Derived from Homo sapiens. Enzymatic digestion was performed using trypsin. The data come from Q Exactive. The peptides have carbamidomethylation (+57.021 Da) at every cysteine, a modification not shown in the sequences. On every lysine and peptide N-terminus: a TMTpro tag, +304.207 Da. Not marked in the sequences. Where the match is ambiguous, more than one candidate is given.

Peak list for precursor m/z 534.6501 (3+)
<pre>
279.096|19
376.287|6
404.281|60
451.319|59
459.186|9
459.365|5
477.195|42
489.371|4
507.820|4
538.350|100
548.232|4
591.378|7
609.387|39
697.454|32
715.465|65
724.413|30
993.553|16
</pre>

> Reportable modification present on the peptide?
No, none to report.

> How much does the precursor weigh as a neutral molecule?
Computed: 1600.928 Da. Method: (m/z − 1.00728) × 3.

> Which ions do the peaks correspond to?
538.350 y2; 715.465 b4; 404.281 b1; 451.319 y1; 477.195 int PTYD; 609.387 y3; 697.454 b4-H2O; 724.413 y4; 279.096 int YD; 993.553 b6; 591.378 y3-H2O; 376.287 a1; 548.232 int PTYDA; 489.371 a2

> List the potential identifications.
VLPTYDASK (0.99)